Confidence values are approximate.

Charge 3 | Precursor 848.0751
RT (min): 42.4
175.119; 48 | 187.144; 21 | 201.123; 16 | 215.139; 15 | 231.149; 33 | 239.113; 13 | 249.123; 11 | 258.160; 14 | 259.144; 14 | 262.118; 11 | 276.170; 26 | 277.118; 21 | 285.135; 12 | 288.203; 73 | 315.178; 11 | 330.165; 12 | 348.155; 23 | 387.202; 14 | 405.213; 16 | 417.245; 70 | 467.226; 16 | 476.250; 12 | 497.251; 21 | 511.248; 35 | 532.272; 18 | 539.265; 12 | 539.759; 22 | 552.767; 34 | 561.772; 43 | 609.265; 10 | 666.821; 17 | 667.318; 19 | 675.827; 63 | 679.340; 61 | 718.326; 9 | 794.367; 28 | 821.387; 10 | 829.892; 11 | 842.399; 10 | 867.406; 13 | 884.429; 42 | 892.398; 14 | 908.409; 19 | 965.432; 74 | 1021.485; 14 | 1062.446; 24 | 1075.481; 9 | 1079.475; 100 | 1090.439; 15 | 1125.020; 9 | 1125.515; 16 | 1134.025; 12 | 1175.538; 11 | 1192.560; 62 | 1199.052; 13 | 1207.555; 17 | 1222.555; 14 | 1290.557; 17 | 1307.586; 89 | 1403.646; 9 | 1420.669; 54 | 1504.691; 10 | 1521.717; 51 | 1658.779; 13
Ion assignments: 1079.475 -> y9 | 1307.586 -> y11 | 965.432 -> y8 | 288.203 -> y2 | 417.245 -> y3 | 675.827 -> b11(2+) | 1192.560 -> y10 | 679.340 -> y5 | 1420.669 -> y12 | 1521.717 -> y13 | 175.119 -> y1 | 561.772 -> b9(2+) | 884.429 -> b7 | 511.248 -> b8(2+) | 552.767 -> b9-H2O(2+) | 794.367 -> y6 | 276.170 -> b2 | 1062.446 -> y9-NH3 | 348.155 -> internal-FEA | 187.144 -> internal-TI-CO | 277.118 -> internal-FE | 667.318 -> b11-NH3(2+) | 908.409 -> y7 | 532.272 -> y4 | 666.821 -> b11-H2O(2+) | 1207.555 -> y20(2+) | 1290.557 -> y11-NH3 | 467.226 -> internal-HTID | 1125.515 -> y19-NH3(2+) | 405.213 -> b3 | 215.139 -> internal-TI | 1021.485 -> b8 | 258.160 -> b2-H2O | 259.144 -> b2-NH3 | 387.202 -> b3-H2O | 867.406 -> b7-NH3 | 1658.779 -> y14 | 239.113 -> internal-HT | 1199.052 -> y20-NH3(2+) | 285.135 -> internal-FH | 1134.025 -> y19(2+) | 476.250 -> b4 | 330.165 -> internal-TID | 262.118 -> internal-FN | 249.123 -> internal-FE-CO | 1175.538 -> y10-NH3 | 829.892 -> y14(2+) | 842.399 -> prec-NH3(3+) | 1504.691 -> y13-NH3 | 1125.020 -> y19-H2O(2+) | 1403.646 -> y12-NH3
Top candidate: KFEAFNFHTIDINGNDFDEIR (firm, 99%)
Bonds covered: 18 of 20 | Species: Roseburia intestinalis | Neutral mass: 2541.203 Da | Stretches of unproven order: F5-F7

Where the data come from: The sample was prepared from Roseburia intestinalis L1-82. Recorded for this sample: strain: L1-82; genome: PRJNA30005; medium: YCFA with 0.5% acetylated galactoglucomannan; time: mid-exponential phase. Proteolysis: trypsin. Instrument: Q Exactive; fragmentation: HCD.